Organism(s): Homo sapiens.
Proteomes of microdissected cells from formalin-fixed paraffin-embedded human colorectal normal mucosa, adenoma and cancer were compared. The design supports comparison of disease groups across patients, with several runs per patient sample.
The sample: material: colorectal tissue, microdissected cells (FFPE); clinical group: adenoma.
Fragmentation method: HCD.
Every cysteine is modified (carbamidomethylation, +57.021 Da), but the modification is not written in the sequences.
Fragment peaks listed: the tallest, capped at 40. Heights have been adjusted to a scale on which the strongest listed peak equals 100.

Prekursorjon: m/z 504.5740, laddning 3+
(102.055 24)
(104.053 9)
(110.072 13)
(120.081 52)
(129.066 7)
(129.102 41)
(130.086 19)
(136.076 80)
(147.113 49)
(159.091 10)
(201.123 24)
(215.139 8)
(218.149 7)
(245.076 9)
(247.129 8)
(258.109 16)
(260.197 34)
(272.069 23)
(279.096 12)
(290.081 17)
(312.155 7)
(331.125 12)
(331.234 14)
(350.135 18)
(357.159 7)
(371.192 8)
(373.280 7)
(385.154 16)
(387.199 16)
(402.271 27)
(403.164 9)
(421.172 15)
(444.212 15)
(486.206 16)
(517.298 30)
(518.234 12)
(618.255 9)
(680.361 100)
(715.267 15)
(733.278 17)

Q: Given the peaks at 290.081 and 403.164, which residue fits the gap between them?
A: The gap comes to 113.083. The residue that fits is leucine or isoleucine (L/I), residue mass 113.084.

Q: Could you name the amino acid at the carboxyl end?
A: K (lysine).

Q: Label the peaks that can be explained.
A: 680.361: y6+ | 136.076: immonium Y | 147.113: y1+ | 129.102: y1-H2O+ | 260.197: y2+ | 517.298: y5+ | 402.271: y4+ | 102.055: a1+ | 272.069: b2-H2O+ | 130.086: y1-NH3+ | 350.135: internal YDA | 733.278: b6+ | 290.081: b2+ | 385.154: b3-H2O+ | 486.206: b4-H2O+ | 258.109: internal DAA | 715.267: b6-H2O+ | 444.212: internal LTND | 421.172: internal YDAA | 331.234: y3+ | 279.096: internal YD | 331.125: internal TND | 403.164: b3+ | 618.255: b5+ | 371.192: internal DAAL | 215.139: internal LT

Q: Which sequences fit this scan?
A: ECLTNDVYDAALK
Certainty: 0.99
Alternatives: -